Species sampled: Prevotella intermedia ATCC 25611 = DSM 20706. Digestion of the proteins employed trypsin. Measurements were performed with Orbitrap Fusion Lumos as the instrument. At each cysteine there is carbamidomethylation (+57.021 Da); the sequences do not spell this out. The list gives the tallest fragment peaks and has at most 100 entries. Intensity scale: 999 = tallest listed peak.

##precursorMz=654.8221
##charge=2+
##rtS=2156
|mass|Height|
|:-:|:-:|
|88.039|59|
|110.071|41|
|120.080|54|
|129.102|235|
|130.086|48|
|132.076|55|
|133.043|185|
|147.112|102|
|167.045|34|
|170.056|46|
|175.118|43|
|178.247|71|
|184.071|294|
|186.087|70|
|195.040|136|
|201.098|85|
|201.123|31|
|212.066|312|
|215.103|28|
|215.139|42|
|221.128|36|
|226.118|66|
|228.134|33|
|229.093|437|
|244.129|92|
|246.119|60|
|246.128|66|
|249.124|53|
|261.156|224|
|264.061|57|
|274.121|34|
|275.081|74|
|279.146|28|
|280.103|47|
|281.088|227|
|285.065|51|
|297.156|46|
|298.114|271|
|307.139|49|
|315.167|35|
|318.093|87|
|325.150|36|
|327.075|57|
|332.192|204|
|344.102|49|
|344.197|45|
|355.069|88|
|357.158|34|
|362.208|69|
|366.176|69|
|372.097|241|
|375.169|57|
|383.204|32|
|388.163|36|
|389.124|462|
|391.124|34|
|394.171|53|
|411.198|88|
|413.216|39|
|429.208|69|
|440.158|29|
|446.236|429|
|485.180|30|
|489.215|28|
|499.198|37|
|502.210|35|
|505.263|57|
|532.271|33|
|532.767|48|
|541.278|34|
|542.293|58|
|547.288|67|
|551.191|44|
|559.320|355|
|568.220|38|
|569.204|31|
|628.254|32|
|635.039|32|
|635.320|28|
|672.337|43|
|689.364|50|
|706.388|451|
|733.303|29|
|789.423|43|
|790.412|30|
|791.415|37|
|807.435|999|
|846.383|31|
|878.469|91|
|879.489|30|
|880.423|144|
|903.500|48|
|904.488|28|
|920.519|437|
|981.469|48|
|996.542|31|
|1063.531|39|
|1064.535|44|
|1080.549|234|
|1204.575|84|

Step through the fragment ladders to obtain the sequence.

The uncharged mass of the precursor at m/z 654.8221 (2+) is 1307.630 Da.

Beginning at water plus a proton (19.018), read the y ions from the C-terminus:
y1 147.112: +128.094 = K
y2 261.156: +114.044 = N
y3 332.192: +71.036 = A
y4 446.236: +114.044 = N
y5 559.320: +113.084 = L/I
y6 706.388: +147.068 = F
y7 807.435: +101.047 = T
y8 920.519: +113.084 = L/I
y9 1080.549: +160.030 = C(+57.02)
Step from the last y ion to MH+: 228.09 = a gap that could be M + P, or N + N

b-ion ladder, read starting at the N-terminus, from a single proton (1.007):
b2 229.093: +228.086 = a gap that could be M + P, or N + N
b3 389.124: +160.031 = C(+57.02)
b4 502.210: +113.086 = L/I

These singly charged ions give only part of the sequence: [228.086]CLTFLNANK. Each L may be isoleucine.

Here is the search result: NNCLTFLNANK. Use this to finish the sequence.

Gap 228.086 -> NN (228.086)
Its calculated mass is 1307.629 Da, and the precursor gives 1307.630.

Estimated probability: 99%
Fragment matches:
807.44	y7
389.12	b3
706.39	y6
920.52	y8
229.09	b2
446.24	y4
559.32	y5
212.07	b2-NH3
372.10	b3-NH3
129.10	y1-H2O
1080.55	y9
261.16	y2
332.19	y3
133.04	imm(C(cam))
147.11	y1
244.13	y2-NH3
201.10	a2
275.08	internal NC
186.09	internal NA
429.21	y4-NH3
362.21	internal LTF
246.13	internal CL-CO
542.29	y5-NH3
375.17	internal CLT
120.08	imm(F)
249.12	internal TF
689.36	y6-NH3
903.50	y8-NH3
130.09	y1-NH3
344.20	internal LTF-H2O
1064.54	y9-NH3 iso1
789.42	y7-H2O
215.14	internal LT
1063.53	y9-NH3
413.22	internal LNAN
221.13	internal TF-CO
388.16	internal NCL
502.21	b4
315.17	y3-NH3
274.12	internal CL
357.16	internal CLT-H2O
228.13	internal LN
532.27	y9-NH3++
846.38	b7-NH3
485.18	b4-NH3
790.41	y7-NH3
733.30	b6-NH3
489.22	internal NCLT